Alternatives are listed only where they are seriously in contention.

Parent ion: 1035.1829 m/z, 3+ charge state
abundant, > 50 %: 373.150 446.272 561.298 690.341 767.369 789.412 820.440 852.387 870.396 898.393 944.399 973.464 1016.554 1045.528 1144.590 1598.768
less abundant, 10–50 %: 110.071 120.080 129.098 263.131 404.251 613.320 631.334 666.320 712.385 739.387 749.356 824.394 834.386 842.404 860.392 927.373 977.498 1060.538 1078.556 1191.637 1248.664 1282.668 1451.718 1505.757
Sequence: THLQDATPLTLGQEFSGYVQQVEN[Deamidated]GITR
Estimated probability: 98%
Molecular formula: C135H211N37O47; Precursor error: +0.3 ppm; Share of listed intensity explained: 46%; Bonds covered: 14 of 27; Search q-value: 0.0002; Neutral mass: 3102.527 Da; Order not fixed by the main ion series: T1-A6, P8-L9, Q13-E14, S16-Y18, G25-R28
Peak labels:
* 446.272 = y4
* 561.298 = y5
* 690.341 = y6
* 789.412 = y7
* 1045.528 = y9
* 1144.590 = y10
* 1451.718 = y13
* 1598.768 = y14
* 666.320 = b6
* 767.369 = b7
* 977.498 = b9
* 1078.556 = b10
* 1191.637 = b11
* 1248.664 = b12
* 1505.757 = b14
* 749.356 = b7-H2O
* 1060.538 = b10-H2O
* 110.071 = H immonium
* 120.080 = F immonium

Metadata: Protease: trypsin.